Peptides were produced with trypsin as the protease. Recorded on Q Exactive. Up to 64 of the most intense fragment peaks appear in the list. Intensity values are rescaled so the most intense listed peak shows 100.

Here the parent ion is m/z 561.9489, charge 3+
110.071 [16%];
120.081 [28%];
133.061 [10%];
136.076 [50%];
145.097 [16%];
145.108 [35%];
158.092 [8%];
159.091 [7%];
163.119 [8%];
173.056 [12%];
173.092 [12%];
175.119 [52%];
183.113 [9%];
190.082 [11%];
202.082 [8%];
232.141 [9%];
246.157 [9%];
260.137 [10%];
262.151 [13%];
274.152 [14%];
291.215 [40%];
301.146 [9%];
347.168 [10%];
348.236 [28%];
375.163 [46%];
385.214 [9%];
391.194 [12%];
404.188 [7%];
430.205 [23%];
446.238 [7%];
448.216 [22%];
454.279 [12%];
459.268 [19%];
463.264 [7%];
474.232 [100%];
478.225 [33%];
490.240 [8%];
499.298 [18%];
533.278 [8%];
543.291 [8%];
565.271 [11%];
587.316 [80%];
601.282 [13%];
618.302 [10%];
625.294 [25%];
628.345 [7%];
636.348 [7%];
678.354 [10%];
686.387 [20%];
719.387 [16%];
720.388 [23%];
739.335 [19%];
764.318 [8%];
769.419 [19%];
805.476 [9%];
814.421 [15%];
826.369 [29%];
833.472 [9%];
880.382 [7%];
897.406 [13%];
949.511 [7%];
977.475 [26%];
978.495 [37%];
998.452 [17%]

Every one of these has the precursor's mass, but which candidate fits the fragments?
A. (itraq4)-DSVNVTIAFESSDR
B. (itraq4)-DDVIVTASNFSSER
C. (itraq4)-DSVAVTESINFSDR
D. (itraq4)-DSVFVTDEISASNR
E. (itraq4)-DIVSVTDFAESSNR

B; (itraq4)-DDVIVTASNFSSER.

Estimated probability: 0.99
Labelled peaks: [(120.081, "imm F"), (145.097, "internal-TA-CO"), (145.108, "cleaved tag"), (158.092, "y1-NH3"), (173.092, "internal-TA"), (175.119, "y1"), (202.082, "internal-SN"), (232.141, "a1"), (260.137, "b1"), (347.168, "a2"), (375.163, "b2"), (391.194, "y3"), (446.238, "a3"), (474.232, "b3"), (478.225, "y4"), (587.316, "b4"), (625.294, "y5"), (686.387, "b5"), (739.335, "y6"), (769.419, "b6-H2O"), (826.369, "y7"), (880.382, "y8-NH3"), (897.406, "y8"), (998.452, "y9")]